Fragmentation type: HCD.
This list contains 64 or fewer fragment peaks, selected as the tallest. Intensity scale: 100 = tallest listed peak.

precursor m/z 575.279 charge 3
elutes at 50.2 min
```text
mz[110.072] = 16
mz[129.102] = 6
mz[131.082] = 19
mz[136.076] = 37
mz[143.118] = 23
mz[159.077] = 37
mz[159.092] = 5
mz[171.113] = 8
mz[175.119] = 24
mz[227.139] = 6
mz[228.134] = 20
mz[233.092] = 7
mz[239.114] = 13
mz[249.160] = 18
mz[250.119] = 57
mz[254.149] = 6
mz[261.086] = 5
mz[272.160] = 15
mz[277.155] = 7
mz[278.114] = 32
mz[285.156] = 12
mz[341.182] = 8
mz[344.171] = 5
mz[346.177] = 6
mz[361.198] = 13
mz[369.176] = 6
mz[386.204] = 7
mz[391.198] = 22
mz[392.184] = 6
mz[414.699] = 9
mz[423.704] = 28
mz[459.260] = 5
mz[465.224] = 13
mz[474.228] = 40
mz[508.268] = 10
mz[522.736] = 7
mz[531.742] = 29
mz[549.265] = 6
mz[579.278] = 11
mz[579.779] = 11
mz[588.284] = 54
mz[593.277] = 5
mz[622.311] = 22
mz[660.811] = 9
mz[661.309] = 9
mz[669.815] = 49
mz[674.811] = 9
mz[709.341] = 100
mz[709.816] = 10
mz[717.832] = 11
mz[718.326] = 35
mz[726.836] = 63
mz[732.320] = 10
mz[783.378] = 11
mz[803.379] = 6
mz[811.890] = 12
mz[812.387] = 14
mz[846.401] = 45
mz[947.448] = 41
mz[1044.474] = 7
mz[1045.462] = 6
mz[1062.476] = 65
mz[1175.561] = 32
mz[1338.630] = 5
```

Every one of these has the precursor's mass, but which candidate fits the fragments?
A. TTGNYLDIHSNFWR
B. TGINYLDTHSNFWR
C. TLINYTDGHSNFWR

The answer is B. Number of matched b and y ions: 8 for A, 22 for B and 8 for C.

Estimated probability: 99%
Ion assignments: y_5+ 709.341; y_8+ 1062.476; y_11++ 726.836; int(NY-CO) 250.119; y_9++ 588.284; y_10++ 669.815; y_6+ 846.401; y_7+ 947.448; y_7++ 474.228; b_2+ 159.077; imm. Y 136.076; y_11-NH3++ 718.326; int(NY) 278.114; y_9+ 1175.561; y_8++ 531.742; y_6++ 423.704; y_1+ 175.119; int(GI-CO) 143.118; y_4+ 622.311; int(INY) 391.198; int(IN) 228.134; a_2+ 131.082; int(YL-CO) 249.160; imm. H 110.072; b_3+ 272.160; y_13++ isotope 812.387; y_7-H2O++ 465.224; y_2+ 361.198; int(TH) 239.114; int(GIN) 285.156; y_13++ 811.890; y_11-H2O++ 717.832; y_9-H2O++ isotope 579.779; y_12++ 783.378; y_9-H2O++ 579.278; y_3+ 508.268; y_10-NH3++ 661.309; y_10-H2O++ 660.811; y_6-H2O++ 414.699; int(GI) 171.113; y_8-H2O++ 522.736; int(YL) 277.155; y_8-H2O+ 1044.474; b_4+ 386.204; b_3-H2O+ 254.149; y_13-NH3++ 803.379; b_5+ 549.265; b_4-NH3+ 369.176; int(YLD) 392.184; imm. W 159.092; y_10+ 1338.630; y_2-NH3+ 344.171